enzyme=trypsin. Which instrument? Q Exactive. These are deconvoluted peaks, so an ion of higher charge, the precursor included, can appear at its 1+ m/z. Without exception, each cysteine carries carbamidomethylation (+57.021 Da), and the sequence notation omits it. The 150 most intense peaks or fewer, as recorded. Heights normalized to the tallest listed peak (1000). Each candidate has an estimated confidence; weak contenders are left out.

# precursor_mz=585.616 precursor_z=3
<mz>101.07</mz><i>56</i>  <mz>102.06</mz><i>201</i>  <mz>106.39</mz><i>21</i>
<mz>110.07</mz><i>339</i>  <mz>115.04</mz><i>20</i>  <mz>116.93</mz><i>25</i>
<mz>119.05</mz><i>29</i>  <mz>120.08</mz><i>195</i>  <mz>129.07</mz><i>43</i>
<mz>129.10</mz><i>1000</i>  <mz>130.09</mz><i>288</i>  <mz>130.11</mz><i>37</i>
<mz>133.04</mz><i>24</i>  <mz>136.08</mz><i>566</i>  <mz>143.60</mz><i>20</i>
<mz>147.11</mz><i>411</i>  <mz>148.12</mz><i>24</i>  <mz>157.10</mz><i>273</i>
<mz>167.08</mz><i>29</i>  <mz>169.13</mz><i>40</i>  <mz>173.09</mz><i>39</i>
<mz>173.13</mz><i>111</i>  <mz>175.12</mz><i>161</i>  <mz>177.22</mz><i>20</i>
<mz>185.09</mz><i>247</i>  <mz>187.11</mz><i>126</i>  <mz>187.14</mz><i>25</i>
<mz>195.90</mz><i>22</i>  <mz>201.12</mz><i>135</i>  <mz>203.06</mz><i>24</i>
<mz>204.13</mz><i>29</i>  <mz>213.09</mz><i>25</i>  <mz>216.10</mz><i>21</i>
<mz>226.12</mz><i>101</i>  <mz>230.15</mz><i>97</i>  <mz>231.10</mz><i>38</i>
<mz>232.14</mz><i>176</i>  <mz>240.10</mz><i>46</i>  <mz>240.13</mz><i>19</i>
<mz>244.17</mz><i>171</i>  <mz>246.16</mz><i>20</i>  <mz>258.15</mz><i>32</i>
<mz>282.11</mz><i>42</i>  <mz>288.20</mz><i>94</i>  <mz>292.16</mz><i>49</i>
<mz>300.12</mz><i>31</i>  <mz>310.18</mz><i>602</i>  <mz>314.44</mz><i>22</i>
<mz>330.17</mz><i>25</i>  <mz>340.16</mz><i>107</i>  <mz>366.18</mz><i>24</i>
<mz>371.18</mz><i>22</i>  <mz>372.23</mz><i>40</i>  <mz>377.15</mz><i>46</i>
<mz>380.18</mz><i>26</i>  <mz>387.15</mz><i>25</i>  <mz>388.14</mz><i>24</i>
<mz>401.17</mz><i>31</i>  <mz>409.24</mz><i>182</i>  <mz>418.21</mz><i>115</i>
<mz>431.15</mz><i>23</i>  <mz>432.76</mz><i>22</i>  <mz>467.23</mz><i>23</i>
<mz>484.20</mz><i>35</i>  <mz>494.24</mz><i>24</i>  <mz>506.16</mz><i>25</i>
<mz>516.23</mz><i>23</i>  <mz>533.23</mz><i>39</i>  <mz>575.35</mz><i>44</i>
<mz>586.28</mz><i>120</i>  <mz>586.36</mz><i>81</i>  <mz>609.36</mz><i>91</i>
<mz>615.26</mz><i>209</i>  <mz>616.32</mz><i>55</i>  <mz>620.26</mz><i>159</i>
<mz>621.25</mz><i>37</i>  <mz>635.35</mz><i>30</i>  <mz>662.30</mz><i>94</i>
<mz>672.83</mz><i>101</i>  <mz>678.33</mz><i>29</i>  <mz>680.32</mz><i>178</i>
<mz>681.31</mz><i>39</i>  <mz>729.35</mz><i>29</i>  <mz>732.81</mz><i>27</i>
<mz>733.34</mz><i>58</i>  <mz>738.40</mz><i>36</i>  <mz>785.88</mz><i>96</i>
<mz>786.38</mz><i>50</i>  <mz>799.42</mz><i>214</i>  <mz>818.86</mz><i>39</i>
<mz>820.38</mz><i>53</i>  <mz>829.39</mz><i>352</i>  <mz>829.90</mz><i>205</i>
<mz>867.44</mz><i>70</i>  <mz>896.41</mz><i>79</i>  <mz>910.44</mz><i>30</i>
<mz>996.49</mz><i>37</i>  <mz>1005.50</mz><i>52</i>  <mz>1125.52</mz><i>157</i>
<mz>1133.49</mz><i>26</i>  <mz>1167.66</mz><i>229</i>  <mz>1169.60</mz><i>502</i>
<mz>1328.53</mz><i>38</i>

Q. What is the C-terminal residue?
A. K, that is, lysine.

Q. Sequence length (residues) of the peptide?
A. Its length is 15 residues.

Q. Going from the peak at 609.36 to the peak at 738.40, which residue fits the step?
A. The spacing of 129.04 matches glutamate (E), whose residue mass is 129.04.

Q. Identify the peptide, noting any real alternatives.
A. PSDTTKEEEETVVYK
Chance of being right: 0.99

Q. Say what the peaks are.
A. Imm-E (102.06), y(1)-18 (129.10), y(1)-17 (130.09), y(1)-18 iso1 (130.11), Imm-Y (136.08), y(1) (147.11), y(1) iso1 (148.12), a(2) (157.10), b(2)-18 (167.08), b(2) (185.09), b(3)-18 (282.11), y(2)-18 (292.16), b(3) (300.12), y(2) (310.18), internal ETV (330.17), b(7)-18^2 (371.18), b(7)^2 (380.18), b(4) (401.17), y(3) (409.24), b(5)-18 (484.20), internal KEEE (516.23), y(5) (609.36), b(11)-18^2 (615.26), y(6) (738.40), y(13)^2 (785.88), y(13)^2 iso1 (786.38), y(14)-18^2 (820.38), y(14)^2 (829.39), y(14)^2 iso1 (829.90), y(7) (867.44), y(8) (996.49), y(9) (1125.52)

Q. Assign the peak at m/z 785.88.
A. It is y(13)^2 at m/z 785.88: the last 13 residues (DTTKEEEETVVYK), charge 2+.